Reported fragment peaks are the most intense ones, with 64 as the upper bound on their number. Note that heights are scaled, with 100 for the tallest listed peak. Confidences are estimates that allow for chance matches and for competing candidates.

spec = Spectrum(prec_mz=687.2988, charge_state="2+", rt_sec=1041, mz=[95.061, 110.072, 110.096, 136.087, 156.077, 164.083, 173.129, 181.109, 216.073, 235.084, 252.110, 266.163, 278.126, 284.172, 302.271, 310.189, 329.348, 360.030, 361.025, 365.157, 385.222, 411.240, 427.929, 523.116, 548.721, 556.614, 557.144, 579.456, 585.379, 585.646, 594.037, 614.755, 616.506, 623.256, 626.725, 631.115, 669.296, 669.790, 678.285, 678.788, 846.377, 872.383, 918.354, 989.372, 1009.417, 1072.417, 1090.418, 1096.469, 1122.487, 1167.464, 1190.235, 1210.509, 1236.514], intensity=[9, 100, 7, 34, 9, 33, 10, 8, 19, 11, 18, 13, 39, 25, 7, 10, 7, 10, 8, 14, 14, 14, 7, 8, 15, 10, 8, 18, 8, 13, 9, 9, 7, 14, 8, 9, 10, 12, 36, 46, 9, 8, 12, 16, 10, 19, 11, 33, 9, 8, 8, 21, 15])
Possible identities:
- [Delta:H(2)C(2)]-HNSYTC[Carbamidomethyl]EATHK: 0.85
Monoisotopic mass: 1372.5830 Da
Share of listed intensity explained: 56%
Cleavages seen: 7 of 10
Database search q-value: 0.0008
Measured neutral mass: 1372.583 Da
Order not fixed by the main ion series: T5-E7, H10-K11
Fragment annotation: 110.072 Imm-H; 136.087 a1; 164.083 b1; 266.163 y2-H2O; 278.126 b2; 284.172 y2; 365.157 b3; 385.222 y3; 678.285 parent-H2O++; 678.788 parent-NH3++; 846.377 y7; 918.354 b7; 989.372 b8; 1072.417 b9-H2O; 1090.418 b9; 1096.469 y9; 1210.509 y10

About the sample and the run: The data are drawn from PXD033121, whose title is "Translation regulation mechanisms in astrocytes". The sample is from Mus musculus. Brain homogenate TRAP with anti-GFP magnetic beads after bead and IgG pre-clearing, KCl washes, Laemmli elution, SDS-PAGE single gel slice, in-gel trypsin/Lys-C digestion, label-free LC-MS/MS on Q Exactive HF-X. Proteins were digested with trypsin. Note that fragmentation was by HCD.